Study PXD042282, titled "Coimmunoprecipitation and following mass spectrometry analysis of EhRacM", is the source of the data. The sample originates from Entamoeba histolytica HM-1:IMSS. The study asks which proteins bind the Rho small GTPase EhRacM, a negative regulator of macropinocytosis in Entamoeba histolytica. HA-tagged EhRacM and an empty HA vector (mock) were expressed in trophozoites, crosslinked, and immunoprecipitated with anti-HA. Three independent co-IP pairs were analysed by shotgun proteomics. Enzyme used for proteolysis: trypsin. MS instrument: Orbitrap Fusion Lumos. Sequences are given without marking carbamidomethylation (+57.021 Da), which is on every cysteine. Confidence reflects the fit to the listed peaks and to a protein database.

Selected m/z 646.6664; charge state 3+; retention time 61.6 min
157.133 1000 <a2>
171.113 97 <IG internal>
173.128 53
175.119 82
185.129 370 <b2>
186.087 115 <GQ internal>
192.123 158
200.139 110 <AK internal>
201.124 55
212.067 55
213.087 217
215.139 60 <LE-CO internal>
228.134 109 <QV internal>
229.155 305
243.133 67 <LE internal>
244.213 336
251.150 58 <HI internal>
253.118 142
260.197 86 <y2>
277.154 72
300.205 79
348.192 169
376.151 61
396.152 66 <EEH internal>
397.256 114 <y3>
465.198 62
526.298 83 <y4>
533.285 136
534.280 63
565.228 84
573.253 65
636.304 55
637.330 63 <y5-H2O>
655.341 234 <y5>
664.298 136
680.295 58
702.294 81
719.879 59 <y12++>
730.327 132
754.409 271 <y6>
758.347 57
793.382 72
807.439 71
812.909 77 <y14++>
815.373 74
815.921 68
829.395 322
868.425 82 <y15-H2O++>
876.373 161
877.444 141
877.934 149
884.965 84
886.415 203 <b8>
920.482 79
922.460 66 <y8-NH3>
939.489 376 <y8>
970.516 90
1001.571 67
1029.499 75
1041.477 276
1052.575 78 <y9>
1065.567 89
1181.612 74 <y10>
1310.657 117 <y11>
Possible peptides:
- ALEDAKEEIGQVEEHIK (99%)
Mass error: +1.6 ppm
Order not fixed by the main ion series: A1-L2, D4-A5, G10-Q11, I16-K17